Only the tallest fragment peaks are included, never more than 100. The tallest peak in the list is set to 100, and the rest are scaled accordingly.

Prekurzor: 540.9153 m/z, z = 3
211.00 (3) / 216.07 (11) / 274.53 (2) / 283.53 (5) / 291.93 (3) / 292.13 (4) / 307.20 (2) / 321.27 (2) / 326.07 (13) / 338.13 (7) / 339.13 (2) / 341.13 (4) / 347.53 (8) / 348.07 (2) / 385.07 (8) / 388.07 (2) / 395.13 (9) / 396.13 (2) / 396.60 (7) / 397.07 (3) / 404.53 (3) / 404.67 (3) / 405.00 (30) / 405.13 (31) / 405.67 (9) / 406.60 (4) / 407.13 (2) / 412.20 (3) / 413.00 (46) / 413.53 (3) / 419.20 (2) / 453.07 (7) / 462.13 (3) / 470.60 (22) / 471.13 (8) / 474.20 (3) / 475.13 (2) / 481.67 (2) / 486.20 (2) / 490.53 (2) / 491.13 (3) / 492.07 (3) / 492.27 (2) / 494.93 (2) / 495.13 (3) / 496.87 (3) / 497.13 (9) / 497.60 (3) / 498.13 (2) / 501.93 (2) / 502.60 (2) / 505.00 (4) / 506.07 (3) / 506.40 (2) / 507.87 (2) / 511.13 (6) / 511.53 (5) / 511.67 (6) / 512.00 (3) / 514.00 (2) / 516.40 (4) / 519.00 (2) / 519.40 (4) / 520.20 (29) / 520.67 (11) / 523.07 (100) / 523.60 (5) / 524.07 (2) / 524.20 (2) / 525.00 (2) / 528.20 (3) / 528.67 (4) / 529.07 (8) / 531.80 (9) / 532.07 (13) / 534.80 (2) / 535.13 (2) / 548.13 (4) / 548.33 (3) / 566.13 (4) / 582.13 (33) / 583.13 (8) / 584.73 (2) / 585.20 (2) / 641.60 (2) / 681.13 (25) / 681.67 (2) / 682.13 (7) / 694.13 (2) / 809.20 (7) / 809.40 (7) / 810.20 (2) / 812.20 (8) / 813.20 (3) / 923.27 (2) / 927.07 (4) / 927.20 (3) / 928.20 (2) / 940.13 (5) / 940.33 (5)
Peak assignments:
338.13: y2
405.13: b4++
419.20: b1
453.07: y3
470.60: b5++
520.20: b6++
548.13: b2-H2O
566.13: b2
582.13: y4
583.13: y4 M+1
681.13: y5
694.13: b3
809.20: b4
812.20: y6
813.20: y6 M+1
927.20: y7
928.20: y7 M+1
940.33: b5
Peptide matches:
* [+304.2071]-NM[+15.9949]QDMVEDYR (prob. 90%)
Modified residues: a TMTpro tag on the N-terminus and oxidation on M2 | Formula: C60[13C]7H106N16[15N]2O24S2 | Calculated monoisotopic mass: 1619.7244 Da | Share of listed intensity explained: 29% | Backbone bonds with an ion: 8 of 9 | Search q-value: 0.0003 | Protein match: Keratin, type II cytoskeletal 1 (KRT1, P04264) | Protein's organism: Homo sapiens | Neutral mass: 1619.724 Da | Stretches of unproven order: Y9-R10

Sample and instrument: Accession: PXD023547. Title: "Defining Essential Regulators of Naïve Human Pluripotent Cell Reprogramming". The sample is from Homo sapiens. Sample details: material: pluripotent stem cell chromatin; extract: anti-PCGF3+5 chromatin immunoprecipitation (RIME). Digestion protease: trypsin. The instrument was Orbitrap Fusion Lumos, and the fragmentation method was CID. Fragment m/z values are accurate only to about 0.5.